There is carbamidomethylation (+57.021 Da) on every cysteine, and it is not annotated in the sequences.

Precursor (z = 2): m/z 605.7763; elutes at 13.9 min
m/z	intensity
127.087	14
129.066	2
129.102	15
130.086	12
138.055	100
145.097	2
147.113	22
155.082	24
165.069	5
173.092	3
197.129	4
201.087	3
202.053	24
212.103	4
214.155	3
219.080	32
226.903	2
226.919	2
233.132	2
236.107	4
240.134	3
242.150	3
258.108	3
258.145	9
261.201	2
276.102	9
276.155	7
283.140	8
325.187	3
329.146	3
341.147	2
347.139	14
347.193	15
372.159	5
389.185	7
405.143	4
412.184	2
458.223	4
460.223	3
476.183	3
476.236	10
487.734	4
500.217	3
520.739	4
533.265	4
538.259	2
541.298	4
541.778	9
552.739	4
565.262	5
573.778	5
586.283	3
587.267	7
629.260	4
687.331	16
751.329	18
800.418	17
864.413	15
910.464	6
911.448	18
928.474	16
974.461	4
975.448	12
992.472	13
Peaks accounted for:
147.113 y1
276.155 y2
347.193 y3
476.236 y4
751.329 y6
864.413 y7
992.472 y8
219.080 b2
347.139 b3
460.223 b4
129.102 y1-H2O
130.086 y1-NH3
258.145 y2-H2O
458.223 y4-H2O
586.283 y5-H2O
587.267 y5-NH3
687.331 y6-CH4SO
800.418 y7-CH4SO
928.474 y8-CH4SO
974.461 y8-H2O
975.448 y8-NH3
487.734 y8-H2O++
155.082 b2-CH4SO
283.140 b3-CH4SO
573.778 parent-CH4SO++
329.146 internal QEA
389.185 internal M[Oxidation]QL
405.143 internal M[Oxidation]QE
476.183 internal M[Oxidation]QEA
ID: AM[Oxidation]QLM[Oxidation]QEAEK
Confidence: 99%
PTMs: oxidation on M2 and oxidation on M5
Elemental formula: C48H83N13O19S2
Calculated mass: 1209.5370 Da
Error: +0.9 ppm
Bond coverage: 7 of 9
Protein match: SNAP-type protein (Q25391)
Measured neutral mass: 1209.538 Da

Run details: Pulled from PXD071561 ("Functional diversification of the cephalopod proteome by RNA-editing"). Sample origin: Doryteuthis pealeii. Multi-protease digestion; acetyl-lysine, ADP-ribosylation remnant (snake venom phosphodiesterase) and ubiquitin remnant enrichments with matching abundance runs; LC-MS/MS on an Orbitrap Exploris 480. The digestion used trypsin. MS/MS on Orbitrap Exploris 480, fragmentation by HCD.